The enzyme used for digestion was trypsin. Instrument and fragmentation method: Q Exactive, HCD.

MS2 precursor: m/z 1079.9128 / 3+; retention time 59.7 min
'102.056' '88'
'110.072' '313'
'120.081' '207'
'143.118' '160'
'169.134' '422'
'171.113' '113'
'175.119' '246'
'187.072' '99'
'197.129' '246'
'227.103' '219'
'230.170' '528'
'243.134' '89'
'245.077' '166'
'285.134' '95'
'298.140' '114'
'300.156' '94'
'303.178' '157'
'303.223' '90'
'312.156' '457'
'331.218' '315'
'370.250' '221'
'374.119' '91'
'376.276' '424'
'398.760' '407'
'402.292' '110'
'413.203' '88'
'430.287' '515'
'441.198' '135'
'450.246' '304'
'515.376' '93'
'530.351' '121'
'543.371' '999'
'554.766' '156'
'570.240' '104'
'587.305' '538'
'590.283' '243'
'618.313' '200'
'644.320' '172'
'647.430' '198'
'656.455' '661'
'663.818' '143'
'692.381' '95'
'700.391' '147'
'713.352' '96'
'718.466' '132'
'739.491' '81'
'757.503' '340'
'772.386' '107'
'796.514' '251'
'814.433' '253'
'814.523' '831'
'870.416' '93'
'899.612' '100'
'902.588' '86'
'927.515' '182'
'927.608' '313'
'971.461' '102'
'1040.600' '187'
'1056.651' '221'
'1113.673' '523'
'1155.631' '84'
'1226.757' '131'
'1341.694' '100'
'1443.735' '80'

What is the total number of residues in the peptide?
Residue count: 27.

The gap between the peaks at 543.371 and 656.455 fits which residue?
Subtraction gives 113.084, which matches the residue mass of leucine or isoleucine (L/I) (113.084).

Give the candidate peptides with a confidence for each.
(tmt)-TVLLTGLEGIPVDEETGEDLLNIHFQR (0.99)

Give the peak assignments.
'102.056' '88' [Imm-E]
'110.072' '313' [Imm-H]
'120.081' '207' [Imm-F]
'143.118' '160' [internal-GL-28]
'169.134' '422' [internal-PV-28]
'171.113' '113' [internal-GL]
'175.119' '246' [y(1)]
'187.072' '99' [internal-EG]
'197.129' '246' [internal-PV]
'227.103' '219' [none]
'230.170' '528' [tag ion]
'243.134' '89' [internal-LE]
'245.077' '166' [internal-DE]
'285.134' '95' [internal-HF]
'298.140' '114' [none]
'300.156' '94' [internal-GLE]
'303.178' '157' [y(2)]
'303.223' '90' [a(1)]
'312.156' '457' [internal-PVD]
'331.218' '315' [b(1)]
'370.250' '221' [none]
'374.119' '91' [internal-DEE]
'376.276' '424' [none]
'398.760' '407' [none]
'402.292' '110' [a(2)]
'413.203' '88' [none]
'430.287' '515' [b(2)]
'441.198' '135' [internal-PVDE]
'450.246' '304' [y(3)]
'515.376' '93' [a(3)]
'530.351' '121' [none]
'543.371' '999' [b(3)]
'554.766' '156' [none]
'570.240' '104' [internal-PVDEE]
'587.305' '538' [y(4)]
'590.283' '243' [none]
'618.313' '200' [none]
'644.320' '172' [none]
'647.430' '198' [none]
'656.455' '661' [b(4)]
'663.818' '143' [none]
'692.381' '95' [none]
'700.391' '147' [y(5)]
'713.352' '96' [none]
'718.466' '132' [none]
'739.491' '81' [b(5)-18]
'757.503' '340' [b(5)]
'772.386' '107' [none]
'796.514' '251' [b(6)-18]
'814.433' '253' [y(6)]
'814.523' '831' [b(6)]
'870.416' '93' [none]
'899.612' '100' [a(7)]
'902.588' '86' [none]
'927.515' '182' [y(7)]
'927.608' '313' [b(7)]
'971.461' '102' [none]
'1040.600' '187' [y(8)]
'1056.651' '221' [b(8)]
'1113.673' '523' [b(9)]
'1155.631' '84' [y(9)]
'1226.757' '131' [b(10)]
'1341.694' '100' [y(11)]
'1443.735' '80' [none]

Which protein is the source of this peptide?
N-myc-interactor (Nmi, O35309), residues 257 to 283.